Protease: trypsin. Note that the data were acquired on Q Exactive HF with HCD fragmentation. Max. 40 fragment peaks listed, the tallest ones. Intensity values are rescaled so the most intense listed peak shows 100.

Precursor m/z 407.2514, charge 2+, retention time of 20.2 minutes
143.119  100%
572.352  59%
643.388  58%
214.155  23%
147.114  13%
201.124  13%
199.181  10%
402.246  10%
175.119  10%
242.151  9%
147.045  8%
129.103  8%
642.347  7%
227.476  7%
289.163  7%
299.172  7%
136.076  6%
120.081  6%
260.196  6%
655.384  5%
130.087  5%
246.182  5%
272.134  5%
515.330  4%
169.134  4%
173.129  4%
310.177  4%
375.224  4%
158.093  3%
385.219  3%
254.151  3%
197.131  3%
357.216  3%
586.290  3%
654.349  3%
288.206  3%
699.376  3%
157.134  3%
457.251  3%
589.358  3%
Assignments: 175.119 -> y1; 289.163 -> y3; 402.246 -> y4; 515.330 -> y5; 572.352 -> y6; 643.388 -> y7; 242.151 -> b2; 299.172 -> b3; 158.093 -> y1-NH3; 272.134 -> y3-NH3; 385.219 -> y4-NH3; 143.119 -> a1; 214.155 -> a2
Rank 1: (cam)-IAGLLGGR
Confidence in the match: 90%
Calculated monoisotopic mass: 812.4868 Da
Error: +1.7 ppm
Intensity explained: 67%
Cleavages seen: 6 of 7
Neutral mass: 812.488 Da